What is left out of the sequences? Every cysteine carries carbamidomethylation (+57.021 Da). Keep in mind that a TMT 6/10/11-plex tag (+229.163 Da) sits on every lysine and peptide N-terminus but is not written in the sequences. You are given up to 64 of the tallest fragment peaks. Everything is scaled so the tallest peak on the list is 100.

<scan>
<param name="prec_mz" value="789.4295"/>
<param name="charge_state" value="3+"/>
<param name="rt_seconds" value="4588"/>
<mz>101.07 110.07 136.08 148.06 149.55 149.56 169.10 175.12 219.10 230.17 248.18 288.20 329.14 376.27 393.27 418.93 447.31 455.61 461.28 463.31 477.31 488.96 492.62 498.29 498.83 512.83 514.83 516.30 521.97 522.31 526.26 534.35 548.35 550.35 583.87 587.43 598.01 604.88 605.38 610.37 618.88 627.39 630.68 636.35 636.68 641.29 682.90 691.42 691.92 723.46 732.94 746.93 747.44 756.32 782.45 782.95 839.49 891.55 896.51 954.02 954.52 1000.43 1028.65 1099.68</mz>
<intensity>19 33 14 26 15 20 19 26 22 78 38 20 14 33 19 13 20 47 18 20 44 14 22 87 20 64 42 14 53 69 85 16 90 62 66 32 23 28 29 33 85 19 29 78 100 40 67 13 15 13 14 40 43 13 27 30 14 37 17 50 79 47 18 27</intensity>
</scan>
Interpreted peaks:
  618.88 b7 2+
  954.52 b13 2+ iso1
  230.17 whole tag
  682.90 b8 2+
  550.35 b6 2+
  954.02 b13 2+
  747.44 b9 2+ iso1
  514.83 b5 2+
  746.93 b9 2+
  110.07 imm H
  587.43 b1
  782.95 b10 2+ iso1
  782.45 b10 2+
  1099.68 b6
  148.06 y1
  219.10 y2
  101.07 imm Q
  1028.65 b5
  896.51 b12 2+
  329.14 y3-H2O
Proposed sequence: KALQEAHQQALDDLQAE [0.99]
PTMs: only the fixed ones | Monoisotopic mass: 2365.2643 Da | Error: +1.0 ppm | Share of listed intensity explained: 35% | Observed mass: 2365.267 Da

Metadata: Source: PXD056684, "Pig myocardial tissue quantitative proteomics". Organism of origin: Sus scrofa domesticus. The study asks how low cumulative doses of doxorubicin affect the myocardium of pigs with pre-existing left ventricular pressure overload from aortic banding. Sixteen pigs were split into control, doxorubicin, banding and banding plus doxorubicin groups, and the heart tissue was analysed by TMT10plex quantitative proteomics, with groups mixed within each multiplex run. The sample: strain: Large White; material: myocardial tissue. Protease for the digest: trypsin. These are HCD spectra acquired on Orbitrap Fusion.